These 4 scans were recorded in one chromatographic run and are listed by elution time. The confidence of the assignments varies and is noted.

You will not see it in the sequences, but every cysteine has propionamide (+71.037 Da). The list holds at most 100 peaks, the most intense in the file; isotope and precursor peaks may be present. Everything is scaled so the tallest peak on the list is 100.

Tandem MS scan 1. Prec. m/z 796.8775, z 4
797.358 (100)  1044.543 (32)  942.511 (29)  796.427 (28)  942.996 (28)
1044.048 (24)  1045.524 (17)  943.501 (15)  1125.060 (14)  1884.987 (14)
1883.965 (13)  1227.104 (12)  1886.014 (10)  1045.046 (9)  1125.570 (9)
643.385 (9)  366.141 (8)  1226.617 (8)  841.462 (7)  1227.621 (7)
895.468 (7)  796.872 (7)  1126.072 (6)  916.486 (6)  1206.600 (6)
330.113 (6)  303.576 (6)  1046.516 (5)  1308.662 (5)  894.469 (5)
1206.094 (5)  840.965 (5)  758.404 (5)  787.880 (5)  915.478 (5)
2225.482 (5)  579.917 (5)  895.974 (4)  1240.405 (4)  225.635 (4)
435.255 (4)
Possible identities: unassigned
Observed mass: 3183.481 Da

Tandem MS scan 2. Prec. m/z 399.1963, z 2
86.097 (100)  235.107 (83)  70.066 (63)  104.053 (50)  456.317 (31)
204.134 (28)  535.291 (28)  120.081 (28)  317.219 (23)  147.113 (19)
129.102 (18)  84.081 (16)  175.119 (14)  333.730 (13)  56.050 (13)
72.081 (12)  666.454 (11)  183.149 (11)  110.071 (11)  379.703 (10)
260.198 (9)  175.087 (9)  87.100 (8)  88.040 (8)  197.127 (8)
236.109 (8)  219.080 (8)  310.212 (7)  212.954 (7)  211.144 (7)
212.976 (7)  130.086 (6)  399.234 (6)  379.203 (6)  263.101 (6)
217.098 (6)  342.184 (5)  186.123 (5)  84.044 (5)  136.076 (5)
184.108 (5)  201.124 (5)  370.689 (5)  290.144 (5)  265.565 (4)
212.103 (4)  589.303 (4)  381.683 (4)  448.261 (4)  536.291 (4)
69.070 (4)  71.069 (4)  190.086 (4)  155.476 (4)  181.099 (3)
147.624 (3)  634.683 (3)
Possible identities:
#1 DFSMLGK | 0.85
Backbone bonds with an ion: 5 of 6 | Observed mass: 796.378 Da
What each peak is: 84.081 K-17 immonium, 86.097 L/I immonium, 87.100 L/I immonium isotope, 88.040 a1, 104.053 M immonium, 120.081 F immonium, 129.102 y1-18, 130.086 y1-17, 147.113 y1, 186.123 y2-18, 204.134 y2, 219.080 internal SM, 235.107 a2, 236.109 a2 isotope, 263.101 b2, 317.219 y3, 448.261 y4, 535.291 y5, 536.291 y5 isotope

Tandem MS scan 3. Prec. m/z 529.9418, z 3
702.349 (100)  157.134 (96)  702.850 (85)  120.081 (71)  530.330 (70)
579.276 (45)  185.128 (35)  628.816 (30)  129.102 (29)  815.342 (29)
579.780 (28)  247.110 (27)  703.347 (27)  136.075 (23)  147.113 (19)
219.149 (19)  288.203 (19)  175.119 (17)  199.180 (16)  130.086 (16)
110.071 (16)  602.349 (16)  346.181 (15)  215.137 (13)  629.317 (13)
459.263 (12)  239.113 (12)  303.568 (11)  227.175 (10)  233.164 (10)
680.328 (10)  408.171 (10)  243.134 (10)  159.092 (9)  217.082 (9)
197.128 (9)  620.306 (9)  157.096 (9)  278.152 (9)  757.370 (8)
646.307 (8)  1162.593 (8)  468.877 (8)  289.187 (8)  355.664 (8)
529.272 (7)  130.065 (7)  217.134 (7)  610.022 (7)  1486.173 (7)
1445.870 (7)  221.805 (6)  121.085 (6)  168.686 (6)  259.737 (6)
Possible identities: not identified
Observed mass: 1586.804 Da

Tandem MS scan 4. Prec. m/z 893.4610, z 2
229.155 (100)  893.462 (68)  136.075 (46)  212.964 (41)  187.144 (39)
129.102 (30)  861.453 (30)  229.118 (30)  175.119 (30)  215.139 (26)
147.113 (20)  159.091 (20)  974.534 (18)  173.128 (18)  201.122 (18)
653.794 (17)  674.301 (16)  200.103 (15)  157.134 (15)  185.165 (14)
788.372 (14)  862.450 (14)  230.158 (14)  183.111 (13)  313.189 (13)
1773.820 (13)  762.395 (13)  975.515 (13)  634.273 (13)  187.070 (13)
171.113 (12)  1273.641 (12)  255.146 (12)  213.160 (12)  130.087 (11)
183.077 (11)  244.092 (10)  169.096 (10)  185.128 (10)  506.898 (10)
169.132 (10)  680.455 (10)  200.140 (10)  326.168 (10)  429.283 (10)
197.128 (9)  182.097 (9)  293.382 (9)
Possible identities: no peptide assigned
Observed mass: 1784.907 Da

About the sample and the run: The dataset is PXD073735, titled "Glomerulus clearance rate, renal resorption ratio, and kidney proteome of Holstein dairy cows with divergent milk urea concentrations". This one is from Bos taurus. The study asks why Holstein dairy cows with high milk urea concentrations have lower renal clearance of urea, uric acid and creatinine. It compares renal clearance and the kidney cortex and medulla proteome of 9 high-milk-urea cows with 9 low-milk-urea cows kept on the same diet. Sample conditions: strain: German Holstein; material: kidney cortex and medulla; medium: total mixed ration, 15% crude protein. Digestion was done with trypsin. Instrument of acquisition: Q Exactive HF.